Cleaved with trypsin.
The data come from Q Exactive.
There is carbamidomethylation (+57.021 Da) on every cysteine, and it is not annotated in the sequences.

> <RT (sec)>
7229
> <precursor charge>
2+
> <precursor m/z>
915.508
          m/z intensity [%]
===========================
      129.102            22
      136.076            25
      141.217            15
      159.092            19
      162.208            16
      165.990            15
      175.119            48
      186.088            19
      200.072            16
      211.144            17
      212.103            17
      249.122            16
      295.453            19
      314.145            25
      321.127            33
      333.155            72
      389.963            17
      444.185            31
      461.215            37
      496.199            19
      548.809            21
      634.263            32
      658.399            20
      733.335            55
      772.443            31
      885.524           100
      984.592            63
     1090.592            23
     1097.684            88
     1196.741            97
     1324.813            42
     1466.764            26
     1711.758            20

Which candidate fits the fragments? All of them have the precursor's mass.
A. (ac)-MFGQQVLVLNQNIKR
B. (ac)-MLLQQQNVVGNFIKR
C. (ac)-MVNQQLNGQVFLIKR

Option A. Matches among the b and y ions: 11 for A, 2 for B and 2 for C.

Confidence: 0.99
Fragment matches:
mz,ion
175.119,y1
186.088,int. GQ
314.145,int. GQQ
321.127,b2
333.155,int. FGQ
461.215,int. FGQQ
634.263,b5
658.399,y5
733.335,b6
772.443,y6
885.524,y7
984.592,y8
1097.684,y9
1196.741,y10
1324.813,y11